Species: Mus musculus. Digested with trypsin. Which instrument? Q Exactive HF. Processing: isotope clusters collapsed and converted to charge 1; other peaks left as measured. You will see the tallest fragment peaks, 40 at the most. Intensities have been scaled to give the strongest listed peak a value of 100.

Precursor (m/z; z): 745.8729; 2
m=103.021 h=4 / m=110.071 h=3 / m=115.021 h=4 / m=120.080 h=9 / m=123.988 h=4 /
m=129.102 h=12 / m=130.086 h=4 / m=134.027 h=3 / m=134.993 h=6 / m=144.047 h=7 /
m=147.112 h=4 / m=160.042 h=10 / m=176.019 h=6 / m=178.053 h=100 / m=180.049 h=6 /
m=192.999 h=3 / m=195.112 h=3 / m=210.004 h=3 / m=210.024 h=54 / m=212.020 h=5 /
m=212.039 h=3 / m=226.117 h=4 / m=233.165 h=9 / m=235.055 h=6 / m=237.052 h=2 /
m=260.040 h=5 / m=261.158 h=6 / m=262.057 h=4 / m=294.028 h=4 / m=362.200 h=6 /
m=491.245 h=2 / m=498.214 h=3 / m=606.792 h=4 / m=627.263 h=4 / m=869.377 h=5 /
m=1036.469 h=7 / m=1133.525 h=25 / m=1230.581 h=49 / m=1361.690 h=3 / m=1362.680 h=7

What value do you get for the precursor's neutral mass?
1489.731 Da; that is (m/z − 1.00728) times 2.

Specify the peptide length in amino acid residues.
The peptide has 13 residues.

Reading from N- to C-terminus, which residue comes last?
Lysine (K).

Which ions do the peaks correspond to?
y1 +K at 147.112; y3 +TN at 362.200; y4 +E at 491.245; y9 at 1036.469; y10 +P at 1133.525; b2 +LF at 261.158; b11 at 1230.581; y1-H2O at 129.102; y1-NH3 at 130.086; y11-H2O++ at 606.792; a2 at 233.165; PPSSE internal at 498.214; imm F at 120.080

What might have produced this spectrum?
LFPPSSEELETNK [confident]

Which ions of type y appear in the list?
y1, y3, y4, y9 and y10.

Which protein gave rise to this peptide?
Ig lambda-1 chain C region (P01843), residues 10 to 22; it is shared, with other genes numbering 5.

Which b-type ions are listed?
b2 and b11.

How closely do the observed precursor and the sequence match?
Theoretical m/z 745.8723; mass error +0.8 ppm.